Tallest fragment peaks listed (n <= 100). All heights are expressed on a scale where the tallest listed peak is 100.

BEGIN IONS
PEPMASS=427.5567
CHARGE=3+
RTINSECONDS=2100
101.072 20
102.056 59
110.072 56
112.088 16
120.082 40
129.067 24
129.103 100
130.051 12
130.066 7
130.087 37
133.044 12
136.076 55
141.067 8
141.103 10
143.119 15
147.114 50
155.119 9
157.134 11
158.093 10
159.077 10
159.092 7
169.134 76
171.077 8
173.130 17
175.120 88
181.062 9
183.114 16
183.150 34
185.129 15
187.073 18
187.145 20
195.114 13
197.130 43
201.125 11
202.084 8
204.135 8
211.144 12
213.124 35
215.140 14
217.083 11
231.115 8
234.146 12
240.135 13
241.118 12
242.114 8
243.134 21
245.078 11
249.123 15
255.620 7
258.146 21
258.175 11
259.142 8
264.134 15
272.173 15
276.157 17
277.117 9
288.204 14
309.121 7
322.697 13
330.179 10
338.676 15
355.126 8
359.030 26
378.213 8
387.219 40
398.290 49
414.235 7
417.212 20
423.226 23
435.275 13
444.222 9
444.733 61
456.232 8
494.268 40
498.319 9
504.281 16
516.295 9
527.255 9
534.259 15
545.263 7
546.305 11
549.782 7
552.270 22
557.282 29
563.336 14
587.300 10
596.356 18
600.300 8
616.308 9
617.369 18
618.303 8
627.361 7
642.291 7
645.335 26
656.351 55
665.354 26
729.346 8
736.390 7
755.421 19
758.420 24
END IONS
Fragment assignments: 102.056 [imm E], 120.082 [imm F], 129.103 [y1-H2O], 130.087 [y1-NH3], 147.114 [y1], 258.146 [y2-H2O], 264.134 [b5-H2O++], 276.157 [y2], 330.179 [b3], 423.226 [y3], 444.222 [b4], 527.255 [b5-H2O], 534.259 [y4-H2O], 552.270 [y4], 616.308 [b6], 665.354 [y5], 736.390 [y6]
First choice: KSNNTAIEFEK (0.99)
Modifications: none | Molecular formula: C55H89N15O20 | Precursor error: +5.8 ppm | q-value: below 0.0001 | Species: Candida albicans | Observed mass: 1279.648 Da | Order taken from the database: K1-N3

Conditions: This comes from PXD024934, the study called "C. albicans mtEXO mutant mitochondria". The sample material stems from Candida albicans. Sample details: material: isolated mitochondria; extract: FASP trypsin digest. Cleavage enzyme: trypsin. Instrument: LTQ Orbitrap Elite, HCD.